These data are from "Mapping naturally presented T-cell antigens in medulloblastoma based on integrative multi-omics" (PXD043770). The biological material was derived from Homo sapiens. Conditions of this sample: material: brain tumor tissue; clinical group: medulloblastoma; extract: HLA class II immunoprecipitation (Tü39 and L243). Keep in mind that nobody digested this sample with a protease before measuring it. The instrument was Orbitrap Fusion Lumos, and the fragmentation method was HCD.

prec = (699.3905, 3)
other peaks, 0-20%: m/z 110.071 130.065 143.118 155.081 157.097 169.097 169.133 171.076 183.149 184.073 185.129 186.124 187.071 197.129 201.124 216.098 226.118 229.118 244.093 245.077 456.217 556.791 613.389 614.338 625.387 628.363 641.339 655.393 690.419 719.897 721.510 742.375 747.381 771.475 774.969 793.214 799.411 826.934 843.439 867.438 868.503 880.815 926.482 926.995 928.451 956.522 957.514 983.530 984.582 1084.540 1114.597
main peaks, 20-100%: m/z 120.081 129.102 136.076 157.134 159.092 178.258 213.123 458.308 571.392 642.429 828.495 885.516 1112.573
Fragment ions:
458.308: y4
571.392: y5
642.429: y6
771.475: y7
828.495: y8
885.516: y9
984.582: y10
956.522: y18++
185.129: b2
655.393: b6
868.503: b8
983.530: b9
1112.573: b10
556.791: b10++
926.482: b18++
157.134: a2
129.102: internal VG-CO
157.097: internal VG
186.124: internal GK
187.071: internal GE
201.124: internal EV-CO
229.118: internal EV
244.093: internal GGE
245.077: internal DE
159.092: imm W
Top hit: ALWGKVNVDEVGGEALGRLL
Match confidence: confident, 99%
Theoretical neutral mass: 2095.1426 Da; Backbone bonds with an ion: 12 of 19; Species: Homo sapiens; Precursor neutral mass: 2095.150 Da